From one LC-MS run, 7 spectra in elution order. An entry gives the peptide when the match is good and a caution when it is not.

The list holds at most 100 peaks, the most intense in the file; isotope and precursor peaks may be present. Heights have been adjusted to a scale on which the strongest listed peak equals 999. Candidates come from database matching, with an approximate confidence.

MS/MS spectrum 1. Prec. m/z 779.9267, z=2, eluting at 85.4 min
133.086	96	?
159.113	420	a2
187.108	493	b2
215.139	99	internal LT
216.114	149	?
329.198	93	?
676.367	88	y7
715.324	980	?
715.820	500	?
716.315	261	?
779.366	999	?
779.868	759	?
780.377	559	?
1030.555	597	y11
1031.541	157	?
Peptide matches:
* SVLTQPASVSGSLGQK (prob. 0.60)
* another sequence or form (prob. 0.40)
Measured neutral mass: 1557.839 Da

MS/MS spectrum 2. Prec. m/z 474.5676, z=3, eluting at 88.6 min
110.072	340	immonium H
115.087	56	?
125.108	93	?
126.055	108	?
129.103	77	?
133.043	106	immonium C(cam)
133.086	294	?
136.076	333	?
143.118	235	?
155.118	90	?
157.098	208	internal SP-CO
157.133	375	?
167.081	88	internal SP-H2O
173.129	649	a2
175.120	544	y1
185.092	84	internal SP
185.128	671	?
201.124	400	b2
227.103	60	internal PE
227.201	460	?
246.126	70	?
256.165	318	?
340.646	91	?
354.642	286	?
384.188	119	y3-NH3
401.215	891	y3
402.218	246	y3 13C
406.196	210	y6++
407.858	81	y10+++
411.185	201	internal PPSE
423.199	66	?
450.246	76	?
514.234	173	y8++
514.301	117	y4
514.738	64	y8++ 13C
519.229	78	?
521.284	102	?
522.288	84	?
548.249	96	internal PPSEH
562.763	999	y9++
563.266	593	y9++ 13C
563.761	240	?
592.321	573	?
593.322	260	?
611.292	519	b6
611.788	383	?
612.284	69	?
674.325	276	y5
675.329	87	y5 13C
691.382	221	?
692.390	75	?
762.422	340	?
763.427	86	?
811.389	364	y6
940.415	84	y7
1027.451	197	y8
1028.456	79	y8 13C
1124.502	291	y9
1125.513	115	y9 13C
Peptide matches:
* LSPPSEHC(+57.02)IPER (prob. 0.99)
Molecular formula: C60H96N18O20S
Measured neutral mass: 1420.681 Da
Order not fixed by the main ion series: L1-S2, P10-E11

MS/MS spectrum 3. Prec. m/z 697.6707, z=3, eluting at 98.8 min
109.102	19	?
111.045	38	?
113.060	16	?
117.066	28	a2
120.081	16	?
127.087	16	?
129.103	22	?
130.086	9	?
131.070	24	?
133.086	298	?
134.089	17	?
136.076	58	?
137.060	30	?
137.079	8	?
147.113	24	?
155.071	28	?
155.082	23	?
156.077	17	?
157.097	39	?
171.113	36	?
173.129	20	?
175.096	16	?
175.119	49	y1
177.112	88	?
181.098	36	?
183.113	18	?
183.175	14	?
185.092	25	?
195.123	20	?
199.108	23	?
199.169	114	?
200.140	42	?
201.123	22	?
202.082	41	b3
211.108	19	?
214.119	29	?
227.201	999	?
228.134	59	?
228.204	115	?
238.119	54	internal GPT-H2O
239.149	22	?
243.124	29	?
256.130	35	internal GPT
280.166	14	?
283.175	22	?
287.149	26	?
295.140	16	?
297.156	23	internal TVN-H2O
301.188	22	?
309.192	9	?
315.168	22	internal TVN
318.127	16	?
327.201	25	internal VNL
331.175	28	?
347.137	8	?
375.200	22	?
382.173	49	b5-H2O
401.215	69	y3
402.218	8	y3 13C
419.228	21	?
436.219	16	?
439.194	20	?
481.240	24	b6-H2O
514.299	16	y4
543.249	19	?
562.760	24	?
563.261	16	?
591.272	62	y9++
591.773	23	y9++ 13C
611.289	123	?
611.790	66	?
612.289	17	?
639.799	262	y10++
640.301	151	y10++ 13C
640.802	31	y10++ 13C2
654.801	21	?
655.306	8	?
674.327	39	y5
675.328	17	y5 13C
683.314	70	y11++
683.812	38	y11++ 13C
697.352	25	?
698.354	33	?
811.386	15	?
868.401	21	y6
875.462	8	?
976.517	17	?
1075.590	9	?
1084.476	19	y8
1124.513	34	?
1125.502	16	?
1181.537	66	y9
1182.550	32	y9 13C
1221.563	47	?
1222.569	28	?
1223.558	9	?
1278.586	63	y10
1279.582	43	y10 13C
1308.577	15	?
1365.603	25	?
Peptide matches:
* SGGPTVNLSPPSEH(+57.02)C(+57.02)IPER (prob. 0.40)
* SGGPTVNLSPPSE(+57.02)HC(+57.02)IPER (prob. 0.35)
* another sequence or form (prob. 0.25)
The fragments leave the site open.
Measured neutral mass: 2089.990 Da

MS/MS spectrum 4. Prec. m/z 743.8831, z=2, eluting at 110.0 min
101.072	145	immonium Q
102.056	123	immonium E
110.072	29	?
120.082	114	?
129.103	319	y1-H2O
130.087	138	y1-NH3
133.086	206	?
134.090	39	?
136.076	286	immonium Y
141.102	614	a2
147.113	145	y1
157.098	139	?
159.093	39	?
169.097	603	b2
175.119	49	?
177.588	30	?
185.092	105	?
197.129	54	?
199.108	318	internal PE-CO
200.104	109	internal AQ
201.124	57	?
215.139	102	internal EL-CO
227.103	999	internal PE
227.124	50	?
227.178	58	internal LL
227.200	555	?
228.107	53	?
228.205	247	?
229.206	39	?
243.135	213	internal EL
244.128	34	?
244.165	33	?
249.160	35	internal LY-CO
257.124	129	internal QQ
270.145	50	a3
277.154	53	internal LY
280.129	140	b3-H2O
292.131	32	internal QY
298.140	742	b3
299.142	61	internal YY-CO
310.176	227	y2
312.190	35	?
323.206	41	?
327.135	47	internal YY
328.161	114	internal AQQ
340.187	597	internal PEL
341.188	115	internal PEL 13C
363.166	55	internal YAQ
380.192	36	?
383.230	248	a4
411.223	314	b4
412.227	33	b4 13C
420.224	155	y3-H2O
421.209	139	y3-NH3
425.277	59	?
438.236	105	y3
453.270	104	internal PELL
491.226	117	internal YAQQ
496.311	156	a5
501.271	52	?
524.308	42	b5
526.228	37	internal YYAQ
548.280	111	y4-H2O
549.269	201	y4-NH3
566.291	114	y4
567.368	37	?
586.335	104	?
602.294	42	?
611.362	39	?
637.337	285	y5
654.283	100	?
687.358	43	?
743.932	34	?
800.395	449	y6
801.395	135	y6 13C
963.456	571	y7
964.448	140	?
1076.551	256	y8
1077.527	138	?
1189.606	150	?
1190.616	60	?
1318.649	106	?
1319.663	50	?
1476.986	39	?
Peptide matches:
* APELLYYAQQYK (prob. 0.99)
Molecular formula: C71H103N15O20
Measured neutral mass: 1485.752 Da
Order not fixed by the main ion series: A1-P2

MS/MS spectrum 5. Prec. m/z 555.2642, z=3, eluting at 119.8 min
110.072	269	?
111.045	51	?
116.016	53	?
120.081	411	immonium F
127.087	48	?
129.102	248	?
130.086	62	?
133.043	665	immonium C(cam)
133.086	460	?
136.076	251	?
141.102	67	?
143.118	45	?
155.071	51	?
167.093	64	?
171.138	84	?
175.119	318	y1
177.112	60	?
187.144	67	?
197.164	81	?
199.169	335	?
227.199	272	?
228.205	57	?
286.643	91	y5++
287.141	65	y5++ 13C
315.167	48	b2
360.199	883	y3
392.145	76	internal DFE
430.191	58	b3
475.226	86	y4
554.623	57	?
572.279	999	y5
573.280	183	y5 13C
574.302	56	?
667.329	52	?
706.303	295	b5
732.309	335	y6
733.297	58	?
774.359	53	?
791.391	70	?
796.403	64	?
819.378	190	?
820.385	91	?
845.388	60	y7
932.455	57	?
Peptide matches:
* KE(+57.02)DFELLC(+57.02)PDGQR (prob. 0.55)
* (+57.02)-KEDFELLC(+57.02)PDGQR (prob. 0.10)
* KED(+57.02)FELLC(+57.02)PDGQR (prob. 0.05)
* another sequence or form (prob. 0.30)
The fragments leave the site open.
Measured neutral mass: 1662.771 Da

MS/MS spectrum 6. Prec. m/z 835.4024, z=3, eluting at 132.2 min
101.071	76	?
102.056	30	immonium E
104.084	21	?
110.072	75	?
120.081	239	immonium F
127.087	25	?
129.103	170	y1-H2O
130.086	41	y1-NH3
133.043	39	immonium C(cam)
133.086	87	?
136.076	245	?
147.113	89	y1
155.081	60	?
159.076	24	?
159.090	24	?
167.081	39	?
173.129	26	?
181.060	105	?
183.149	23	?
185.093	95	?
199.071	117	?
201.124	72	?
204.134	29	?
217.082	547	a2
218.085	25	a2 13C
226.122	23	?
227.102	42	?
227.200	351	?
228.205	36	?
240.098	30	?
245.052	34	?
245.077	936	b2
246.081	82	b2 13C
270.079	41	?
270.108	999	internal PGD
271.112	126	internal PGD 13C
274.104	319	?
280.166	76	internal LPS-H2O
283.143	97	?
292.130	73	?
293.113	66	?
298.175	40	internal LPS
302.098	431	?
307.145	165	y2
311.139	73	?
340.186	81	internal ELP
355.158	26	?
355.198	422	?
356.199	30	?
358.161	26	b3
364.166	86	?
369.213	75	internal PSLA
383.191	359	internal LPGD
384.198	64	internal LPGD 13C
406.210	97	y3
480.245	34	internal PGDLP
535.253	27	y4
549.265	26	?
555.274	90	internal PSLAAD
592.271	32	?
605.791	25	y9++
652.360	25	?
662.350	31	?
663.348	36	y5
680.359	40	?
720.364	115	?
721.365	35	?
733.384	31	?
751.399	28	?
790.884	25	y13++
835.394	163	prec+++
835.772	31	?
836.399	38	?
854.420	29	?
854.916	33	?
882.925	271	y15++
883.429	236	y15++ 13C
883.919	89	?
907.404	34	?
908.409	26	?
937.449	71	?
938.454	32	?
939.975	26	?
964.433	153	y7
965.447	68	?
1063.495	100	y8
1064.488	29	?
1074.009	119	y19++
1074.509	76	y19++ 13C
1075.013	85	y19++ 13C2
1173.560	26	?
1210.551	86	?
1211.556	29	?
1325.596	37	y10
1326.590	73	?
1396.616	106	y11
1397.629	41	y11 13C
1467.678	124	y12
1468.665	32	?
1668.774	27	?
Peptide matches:
* DELPGDLPSLAADFVE(+57.02)DKEVC(+57.02)K (prob. 0.25)
* DELPGDLPSLAADFVED(+57.02)KEVC(+57.02)K (prob. 0.20)
* DELPGDLPSLAADFVEDKE(+57.02)VC(+57.02)K (prob. 0.15)
* DELPGDLPSLAADFVEDK(+57.02)EVC(+57.02)K (prob. 0.10)
* another sequence or form (prob. 0.30)
The fragments leave the site open.
Measured neutral mass: 2503.185 Da

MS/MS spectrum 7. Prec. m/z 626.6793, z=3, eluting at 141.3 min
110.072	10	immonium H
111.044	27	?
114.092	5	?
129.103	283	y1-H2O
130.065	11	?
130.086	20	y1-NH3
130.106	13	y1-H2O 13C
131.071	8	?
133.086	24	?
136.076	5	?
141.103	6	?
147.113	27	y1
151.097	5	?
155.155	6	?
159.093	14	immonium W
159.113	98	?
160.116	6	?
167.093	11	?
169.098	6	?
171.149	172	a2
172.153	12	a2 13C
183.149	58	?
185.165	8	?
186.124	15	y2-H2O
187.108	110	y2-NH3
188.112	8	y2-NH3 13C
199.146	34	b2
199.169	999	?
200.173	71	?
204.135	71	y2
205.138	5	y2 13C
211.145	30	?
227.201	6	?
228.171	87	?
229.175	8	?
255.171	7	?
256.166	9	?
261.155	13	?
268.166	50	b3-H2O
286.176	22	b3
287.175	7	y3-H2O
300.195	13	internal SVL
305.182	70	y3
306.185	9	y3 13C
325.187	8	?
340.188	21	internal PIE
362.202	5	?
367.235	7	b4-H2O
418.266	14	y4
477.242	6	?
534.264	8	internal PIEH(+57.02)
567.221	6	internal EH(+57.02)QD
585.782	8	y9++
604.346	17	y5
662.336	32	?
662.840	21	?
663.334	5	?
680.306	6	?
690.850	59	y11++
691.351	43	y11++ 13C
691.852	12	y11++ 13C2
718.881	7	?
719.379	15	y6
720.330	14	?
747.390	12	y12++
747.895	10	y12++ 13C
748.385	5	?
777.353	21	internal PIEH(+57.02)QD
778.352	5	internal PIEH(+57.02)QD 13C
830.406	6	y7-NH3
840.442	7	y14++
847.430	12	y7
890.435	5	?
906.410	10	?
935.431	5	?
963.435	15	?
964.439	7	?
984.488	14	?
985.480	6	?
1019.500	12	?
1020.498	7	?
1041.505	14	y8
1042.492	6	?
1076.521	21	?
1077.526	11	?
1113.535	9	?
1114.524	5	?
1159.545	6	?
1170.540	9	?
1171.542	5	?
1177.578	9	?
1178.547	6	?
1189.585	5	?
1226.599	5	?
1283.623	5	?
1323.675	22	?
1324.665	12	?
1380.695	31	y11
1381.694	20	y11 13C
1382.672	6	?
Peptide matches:
* VVSVLPIEH(+57.02)QDWLTGK (prob. 0.45)
* VVSVLPIE(+57.02)HQDWLTGK (prob. 0.25)
* another sequence or form (prob. 0.30)
The fragments leave the site open.
Measured neutral mass: 1877.016 Da

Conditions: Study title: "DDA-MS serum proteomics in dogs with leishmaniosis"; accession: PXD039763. The sample was taken from Canis lupus familiaris. Serum from healthy and Leishmania-infected dogs was pooled and processed by enrichment and fractionation to build a DDA spectral library for later SWATH-MS. Sample conditions: material: serum; extract: SCX elution 100 mM NH4HCO3. Digestion was done with trypsin. Measured on Q Exactive.